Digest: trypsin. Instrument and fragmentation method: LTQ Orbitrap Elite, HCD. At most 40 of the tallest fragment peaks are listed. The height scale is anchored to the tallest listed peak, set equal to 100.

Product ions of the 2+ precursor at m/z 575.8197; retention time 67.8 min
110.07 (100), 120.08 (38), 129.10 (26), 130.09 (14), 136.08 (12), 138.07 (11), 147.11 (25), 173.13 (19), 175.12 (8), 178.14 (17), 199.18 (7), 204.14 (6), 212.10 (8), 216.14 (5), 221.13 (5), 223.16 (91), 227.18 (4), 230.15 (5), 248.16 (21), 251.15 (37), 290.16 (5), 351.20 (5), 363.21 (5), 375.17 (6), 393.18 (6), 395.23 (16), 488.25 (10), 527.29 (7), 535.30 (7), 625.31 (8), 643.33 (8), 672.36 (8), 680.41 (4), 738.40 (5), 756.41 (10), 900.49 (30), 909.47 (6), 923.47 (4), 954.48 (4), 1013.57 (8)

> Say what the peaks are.
147.11 [y1+ +K], 248.16 [y2+ +T], 395.23 [y3+ +F], 680.41 [y6+ +ATL], 900.49 [y8+ +GY], 1013.57 [y9+ +I], 251.15 [b2+ +HI], 643.33 [b6+], 756.41 [b7+ +L], 129.10 [y1-H2O+], 130.09 [y1-NH3+], 230.15 [y2-H2O+], 290.16 [b3-H2O+], 625.31 [b6-H2O+], 738.40 [b7-H2O+], 223.16 [a2+], 393.18 [internal-GYAT], 110.07 [imm. H], 120.08 [imm. F], 136.08 [imm. Y]

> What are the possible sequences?
HIGYATLFTK
Assignment confidence: very high
Next best: nothing close

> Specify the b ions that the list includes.
b2, b6 and b7.